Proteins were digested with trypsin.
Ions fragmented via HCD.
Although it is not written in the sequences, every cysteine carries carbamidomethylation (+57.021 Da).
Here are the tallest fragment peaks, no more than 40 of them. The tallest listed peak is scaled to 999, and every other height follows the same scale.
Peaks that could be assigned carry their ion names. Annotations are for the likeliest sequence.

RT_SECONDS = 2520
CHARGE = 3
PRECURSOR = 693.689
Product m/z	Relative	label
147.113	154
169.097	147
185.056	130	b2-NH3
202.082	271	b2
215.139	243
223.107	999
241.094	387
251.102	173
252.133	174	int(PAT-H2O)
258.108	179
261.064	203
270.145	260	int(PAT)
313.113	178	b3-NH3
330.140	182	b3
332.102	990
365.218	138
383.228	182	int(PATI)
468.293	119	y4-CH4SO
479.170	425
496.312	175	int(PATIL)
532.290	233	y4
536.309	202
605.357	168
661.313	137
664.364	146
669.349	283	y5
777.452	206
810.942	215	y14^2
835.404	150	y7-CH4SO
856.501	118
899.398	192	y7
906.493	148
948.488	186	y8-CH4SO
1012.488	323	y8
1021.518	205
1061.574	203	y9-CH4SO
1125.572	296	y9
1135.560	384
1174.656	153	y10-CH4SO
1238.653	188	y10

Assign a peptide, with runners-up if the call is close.
SNQEPATILLIDDHPM[+15.9949]LR
Certainty: 99%

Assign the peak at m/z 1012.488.
Identity of m/z 1012.488: y8 - the last 8 residues (IDDHPMLR), charge 1+.

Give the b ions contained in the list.
b2 and b3.

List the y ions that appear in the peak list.
y4, y5, y7, y8, y9, y10 and y14.

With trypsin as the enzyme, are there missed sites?
No.